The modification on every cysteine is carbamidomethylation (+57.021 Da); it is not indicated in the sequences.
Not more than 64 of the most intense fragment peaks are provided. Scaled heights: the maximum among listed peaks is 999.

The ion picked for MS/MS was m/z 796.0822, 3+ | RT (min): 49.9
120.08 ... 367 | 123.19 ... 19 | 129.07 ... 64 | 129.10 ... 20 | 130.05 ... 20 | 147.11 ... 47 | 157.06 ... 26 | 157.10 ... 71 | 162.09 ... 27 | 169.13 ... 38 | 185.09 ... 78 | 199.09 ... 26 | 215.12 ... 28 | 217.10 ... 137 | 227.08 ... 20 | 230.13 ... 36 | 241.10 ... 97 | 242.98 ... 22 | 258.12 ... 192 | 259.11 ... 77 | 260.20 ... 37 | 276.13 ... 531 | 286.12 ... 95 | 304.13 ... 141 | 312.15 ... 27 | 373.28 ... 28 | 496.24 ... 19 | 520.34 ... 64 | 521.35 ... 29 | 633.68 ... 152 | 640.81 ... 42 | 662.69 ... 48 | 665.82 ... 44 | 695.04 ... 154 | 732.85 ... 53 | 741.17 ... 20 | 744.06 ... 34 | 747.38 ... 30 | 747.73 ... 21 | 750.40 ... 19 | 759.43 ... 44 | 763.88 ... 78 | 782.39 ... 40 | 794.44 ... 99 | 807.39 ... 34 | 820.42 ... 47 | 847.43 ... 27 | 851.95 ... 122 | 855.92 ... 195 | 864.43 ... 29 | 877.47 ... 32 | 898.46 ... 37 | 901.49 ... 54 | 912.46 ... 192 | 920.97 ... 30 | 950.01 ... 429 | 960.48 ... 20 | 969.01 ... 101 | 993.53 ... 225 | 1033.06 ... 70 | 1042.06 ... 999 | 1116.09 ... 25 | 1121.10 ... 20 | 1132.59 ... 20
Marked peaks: y1 = 147.11 | y2 = 260.20 | y3 = 373.28 | y4 = 520.34 | y14^2 = 794.44 | y15^2 = 851.95 | y16^2 = 901.49 | y17^2 = 950.01 | y18^2 = 993.53 | y18^3 = 662.69 | y19^2 = 1042.06 | y19^3 = 695.04 | y20^3 = 744.06 | b1 = 157.06 | b2 = 304.13 | y1-H2O = 129.10 | y13-NH3^2 = 750.40 | y19-H2O^2 = 1033.06 | b2-H2O = 286.12 | a1 = 129.07 | a2 = 276.13 | PS-CO internal = 157.10 | PS internal = 185.09 | PVD internal = 312.15 | PSPVD internal = 496.24 | imm. F = 120.08
ID: [Acetyl]-NFPSPVDAAFRQGHNSVFLIK, 0.99
Molecular formula: C110H164N30O30
Monoisotopic mass: 2385.2230 Da
Precursor mass error: +0.8 ppm
Matched intensity: 65%
Bonds covered: 11 of 20
Protein's organism: Homo sapiens
Neutral mass: 2385.225 Da
Residues the ladder does not order: A8-V17

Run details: The sample analysed here came from Homo sapiens. The digest was prepared with trypsin. Fragmentation: HCD.